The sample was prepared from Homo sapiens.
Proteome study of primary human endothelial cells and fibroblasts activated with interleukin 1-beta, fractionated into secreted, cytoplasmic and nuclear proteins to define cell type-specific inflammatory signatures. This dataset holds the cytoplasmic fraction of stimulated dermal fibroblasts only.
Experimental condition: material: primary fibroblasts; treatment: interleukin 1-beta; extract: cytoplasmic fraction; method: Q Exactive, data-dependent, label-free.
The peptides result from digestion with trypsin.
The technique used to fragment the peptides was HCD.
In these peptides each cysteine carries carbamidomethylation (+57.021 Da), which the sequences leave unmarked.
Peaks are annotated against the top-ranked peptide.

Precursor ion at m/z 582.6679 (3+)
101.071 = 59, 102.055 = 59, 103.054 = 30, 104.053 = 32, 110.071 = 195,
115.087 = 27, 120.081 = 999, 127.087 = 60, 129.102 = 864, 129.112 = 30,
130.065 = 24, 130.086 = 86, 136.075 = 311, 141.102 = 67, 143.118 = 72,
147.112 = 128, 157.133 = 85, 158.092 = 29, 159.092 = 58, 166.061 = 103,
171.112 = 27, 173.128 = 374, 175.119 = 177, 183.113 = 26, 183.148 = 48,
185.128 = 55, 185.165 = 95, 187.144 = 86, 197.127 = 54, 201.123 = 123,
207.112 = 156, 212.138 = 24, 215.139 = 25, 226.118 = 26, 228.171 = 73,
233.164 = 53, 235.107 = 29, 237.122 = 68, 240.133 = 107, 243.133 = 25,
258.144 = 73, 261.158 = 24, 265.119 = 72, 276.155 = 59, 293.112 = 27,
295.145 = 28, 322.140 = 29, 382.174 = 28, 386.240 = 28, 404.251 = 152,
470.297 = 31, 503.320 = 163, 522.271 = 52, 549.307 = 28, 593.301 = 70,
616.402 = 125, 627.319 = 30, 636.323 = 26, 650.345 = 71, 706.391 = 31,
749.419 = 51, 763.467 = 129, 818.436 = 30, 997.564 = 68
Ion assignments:
| m/z | ion |
|---|---|
| 147.11 | y1 +K |
| 276.16 | y2 +E |
| 404.25 | y3 +K |
| 503.32 | y4 +V |
| 616.40 | y5 +L |
| 763.47 | y6 +F |
| 997.56 | y8 +SF |
| 201.12 | b2 +SL |
| 650.35 | b6 |
| 749.42 | b7 +V |
| 129.10 | y1-H2O |
| 130.09 | y1-NH3 |
| 258.14 | y2-H2O |
| 386.24 | y3-H2O |
| 183.11 | b2-H2O |
| 818.44 | b8-H2O |
| 173.13 | a2 |
| 207.11 | internal SF-CO |
| 228.17 | internal VK |
| 233.16 | internal FL-CO |
| 235.11 | internal SF |
| 237.12 | internal TY-CO |
| 261.16 | internal FL |
| 265.12 | internal TY |
| 295.15 | internal FF |
| 322.14 | internal TYG |
| 382.17 | internal SFF |
| 470.30 | internal LVKE |
| 102.06 | imm E |
| 120.08 | imm F |
| 136.08 | imm Y |
Top candidate: SLKTYGVSFFLVKEK
Posterior probability: 0.99
Formula: C84H132N18O22 | Precursor mass error: +3.2 ppm | Protein: Talin-1 (TLN1, Q9Y490) | Position in protein: 304-318 | Taxon: Homo sapiens | Order taken from the database: S1-L2, K3-G6, S8-F9